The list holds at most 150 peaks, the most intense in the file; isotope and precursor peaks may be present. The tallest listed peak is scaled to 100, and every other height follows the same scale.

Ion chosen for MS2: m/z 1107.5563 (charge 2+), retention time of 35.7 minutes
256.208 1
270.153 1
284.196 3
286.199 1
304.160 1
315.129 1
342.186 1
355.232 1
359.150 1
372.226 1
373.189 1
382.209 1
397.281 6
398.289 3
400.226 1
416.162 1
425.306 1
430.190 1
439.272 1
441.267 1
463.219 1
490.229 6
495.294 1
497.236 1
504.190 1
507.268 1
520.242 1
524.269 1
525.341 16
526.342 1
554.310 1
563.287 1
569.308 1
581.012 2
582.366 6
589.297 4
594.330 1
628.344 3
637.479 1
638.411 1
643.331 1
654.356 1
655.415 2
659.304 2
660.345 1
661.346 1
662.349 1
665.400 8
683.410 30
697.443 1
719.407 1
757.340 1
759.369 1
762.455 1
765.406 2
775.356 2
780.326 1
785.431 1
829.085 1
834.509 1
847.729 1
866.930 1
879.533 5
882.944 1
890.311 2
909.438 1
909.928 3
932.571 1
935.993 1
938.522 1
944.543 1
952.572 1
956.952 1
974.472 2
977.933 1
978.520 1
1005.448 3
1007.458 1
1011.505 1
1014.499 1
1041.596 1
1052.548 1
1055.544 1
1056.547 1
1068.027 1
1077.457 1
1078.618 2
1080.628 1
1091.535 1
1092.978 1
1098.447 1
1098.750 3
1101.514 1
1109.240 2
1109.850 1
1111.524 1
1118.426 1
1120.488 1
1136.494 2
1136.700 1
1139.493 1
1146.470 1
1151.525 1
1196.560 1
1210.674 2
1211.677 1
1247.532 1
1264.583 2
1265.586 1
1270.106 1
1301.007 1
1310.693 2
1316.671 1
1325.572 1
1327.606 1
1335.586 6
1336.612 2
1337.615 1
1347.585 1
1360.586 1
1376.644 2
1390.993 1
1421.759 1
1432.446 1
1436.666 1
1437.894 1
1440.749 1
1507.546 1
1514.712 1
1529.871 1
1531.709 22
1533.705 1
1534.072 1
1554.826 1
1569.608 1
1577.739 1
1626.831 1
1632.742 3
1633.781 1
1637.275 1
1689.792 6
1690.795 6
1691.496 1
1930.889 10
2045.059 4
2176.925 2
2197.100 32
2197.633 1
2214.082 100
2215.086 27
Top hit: [+57.0215]-ILLQGTPVAQMTEDAVDAER (likely, 75%)
What each peak is: 304.160 is y2, 490.229 is y4, 589.297 is y5, 660.345 is y6, 775.356 is y7, 1005.448 is y9, 1136.494 is y10, 1335.586 is y12, 1531.709 is y14, 1632.742 is y15, 1689.792 is y16, 909.438 is y17(2+), 1930.889 is y18, 284.196 is b2, 397.281 is b3, 525.341 is b4, 582.366 is b5, 683.410 is b6, 879.533 is b8, 1078.618 is b10, 1310.693 is b12, 757.340 is y7-H2O, 1247.532 is y11-NH3, 659.304 is y12-H2O(2+), 956.952 is y18-H2O(2+), 665.400 is b6-H2O, 762.455 is b7-H2O, 932.571 is b9-H2O, 1421.759 is b13-H2O, 655.415 is a6, 355.232 is internal LLQ, 526.342 is b4 iso1, 1690.795 is y16 iso1

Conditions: Biological source: Homo sapiens. Proteins were cut into peptides with trypsin. The instrument was maXis.